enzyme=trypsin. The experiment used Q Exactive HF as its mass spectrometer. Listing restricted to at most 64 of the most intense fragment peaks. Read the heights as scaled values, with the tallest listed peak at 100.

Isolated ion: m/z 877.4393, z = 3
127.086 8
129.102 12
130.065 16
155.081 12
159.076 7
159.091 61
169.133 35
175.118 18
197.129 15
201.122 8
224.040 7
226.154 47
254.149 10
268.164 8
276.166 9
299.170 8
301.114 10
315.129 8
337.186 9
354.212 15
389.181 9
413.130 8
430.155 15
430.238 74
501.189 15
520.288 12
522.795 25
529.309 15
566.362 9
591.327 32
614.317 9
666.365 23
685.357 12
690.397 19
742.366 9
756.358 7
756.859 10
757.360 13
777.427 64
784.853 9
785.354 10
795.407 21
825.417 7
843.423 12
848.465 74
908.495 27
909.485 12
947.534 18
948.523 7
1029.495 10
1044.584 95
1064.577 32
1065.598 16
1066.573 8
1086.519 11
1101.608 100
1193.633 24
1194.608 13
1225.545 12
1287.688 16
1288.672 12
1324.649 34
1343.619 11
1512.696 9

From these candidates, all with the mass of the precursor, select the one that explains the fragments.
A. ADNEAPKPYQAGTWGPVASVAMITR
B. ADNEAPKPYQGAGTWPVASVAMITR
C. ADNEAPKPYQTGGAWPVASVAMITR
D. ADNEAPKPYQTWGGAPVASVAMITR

(A)

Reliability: 99%
Peaks accounted for: y1 (175.118), y2 (276.166), y4 (520.288), y5 (591.327), y6 (690.397), y7 (777.427), y8 (848.465), y9 (947.534), y10 (1044.584), y10(2+) (522.795), y11 (1101.608), y12 (1287.688), b3 (301.114), b4 (430.155), b5 (501.189), b13 (1343.619), y6-17(2+) (337.186), b4-17 (413.130), b12-17 (1225.545), b15-18(2+) (784.853), b15-17(2+) (785.354), a2 (159.076), internal GP-28 (127.086), internal GP (155.081), internal PV-28 (169.133), internal PV (197.129), internal PK (226.154), internal GPV (254.149), internal PVA (268.164), internal NEA (315.129), internal PYQ (389.181), imm W (159.091)